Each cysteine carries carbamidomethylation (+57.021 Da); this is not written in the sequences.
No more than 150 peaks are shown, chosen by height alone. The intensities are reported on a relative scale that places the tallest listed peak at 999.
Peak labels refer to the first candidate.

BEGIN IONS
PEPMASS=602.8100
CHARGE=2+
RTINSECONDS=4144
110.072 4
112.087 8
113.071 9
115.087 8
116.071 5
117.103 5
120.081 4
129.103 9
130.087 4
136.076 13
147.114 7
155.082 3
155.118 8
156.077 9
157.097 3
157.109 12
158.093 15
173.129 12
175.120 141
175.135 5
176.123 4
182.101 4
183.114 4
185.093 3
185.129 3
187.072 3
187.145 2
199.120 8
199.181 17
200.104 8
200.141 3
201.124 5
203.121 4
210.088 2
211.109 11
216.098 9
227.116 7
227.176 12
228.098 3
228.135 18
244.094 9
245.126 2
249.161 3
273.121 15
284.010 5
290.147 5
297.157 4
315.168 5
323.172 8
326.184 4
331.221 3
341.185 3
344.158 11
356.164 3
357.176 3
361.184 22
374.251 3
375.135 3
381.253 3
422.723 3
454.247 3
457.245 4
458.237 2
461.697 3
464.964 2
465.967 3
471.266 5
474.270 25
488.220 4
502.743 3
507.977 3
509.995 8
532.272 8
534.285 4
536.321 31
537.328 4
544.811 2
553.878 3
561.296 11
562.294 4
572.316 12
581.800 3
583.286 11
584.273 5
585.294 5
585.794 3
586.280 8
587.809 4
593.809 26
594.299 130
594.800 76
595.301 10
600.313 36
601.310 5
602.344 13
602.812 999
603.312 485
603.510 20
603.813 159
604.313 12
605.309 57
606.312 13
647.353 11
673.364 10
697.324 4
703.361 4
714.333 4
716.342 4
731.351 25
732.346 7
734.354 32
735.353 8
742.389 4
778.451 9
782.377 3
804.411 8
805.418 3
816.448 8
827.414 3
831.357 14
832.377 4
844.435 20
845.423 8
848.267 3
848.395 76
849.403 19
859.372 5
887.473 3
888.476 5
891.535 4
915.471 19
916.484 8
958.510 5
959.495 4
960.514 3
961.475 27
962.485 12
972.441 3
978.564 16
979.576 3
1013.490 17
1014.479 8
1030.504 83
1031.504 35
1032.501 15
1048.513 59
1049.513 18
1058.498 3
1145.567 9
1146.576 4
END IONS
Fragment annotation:
| m/z | ion |
|---|---|
| 175.120 | y1 |
| 290.147 | y2 |
| 361.184 | y3 |
| 474.270 | y4 |
| 605.309 | y5 |
| 734.354 | y6 |
| 848.395 | y7 |
| 961.475 | y8 |
| 1048.513 | y9 |
| 471.266 | b4 |
| 600.313 | b5 |
| 731.351 | b6 |
| 844.435 | b7 |
| 422.723 | b7(2+) |
| 915.471 | b8 |
| 458.237 | b8(2+) |
| 1030.504 | b9 |
| 157.109 | y1-H2O |
| 158.093 | y1-NH3 |
| 273.121 | y2-NH3 |
| 344.158 | y3-NH3 |
| 457.245 | y4-NH3 |
| 716.342 | y6-H2O |
| 831.357 | y7-NH3 |
| 227.116 | b2-NH3 |
| 454.247 | b4-NH3 |
| 583.286 | b5-NH3 |
| 714.333 | b6-NH3 |
| 357.176 | b6-H2O(2+) |
| 827.414 | b7-NH3 |
| 1013.490 | b9-NH3 |
| 572.316 | a5 |
| 703.361 | a6 |
| 816.448 | a7 |
| 593.809 | precursor-H2O(2+) |
| 594.299 | precursor-NH3(2+) |
| 602.812 | precursor(2+) |
| 173.129 | internal-SI-CO |
| 183.114 | internal-SI-H2O |
| 185.129 | internal-LA |
| 187.072 | internal-AD |
| 200.141 | internal-IN-CO |
| 201.124 | internal-SI |
| 216.098 | internal-NE-CO |
| 228.135 | internal-IN |
| 244.094 | internal-NE |
| 297.157 | internal-SIN-H2O |
| 315.168 | internal-SIN |
| 375.135 | internal-NEM |
| 488.220 | internal-INEM |
| 112.087 | R-NH3 immonium |
| 176.123 | y1 isotope |
| 594.800 | precursor-NH3(2+) isotope |
| 595.301 | precursor-NH3(2+) 2nd isotope |
| 603.312 | precursor(2+) isotope |
| 603.813 | precursor(2+) 2nd isotope |
| 604.313 | precursor(2+) 3rd isotope |
| 606.312 | y5 isotope |
| 735.353 | y6 isotope |
| 849.403 | y7 isotope |
| 962.485 | y8 isotope |
| 1031.504 | b9 isotope |
| 1032.501 | b9 2nd isotope |
| 1049.513 | y9 isotope |
Candidate: RSINEMLADR 99%
Elemental formula: C48H85N17O17S
Protein's organism: Homo sapiens

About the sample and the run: This one is from Homo sapiens. Proteolytic enzyme: trypsin. MS2 fragmentation method: HCD.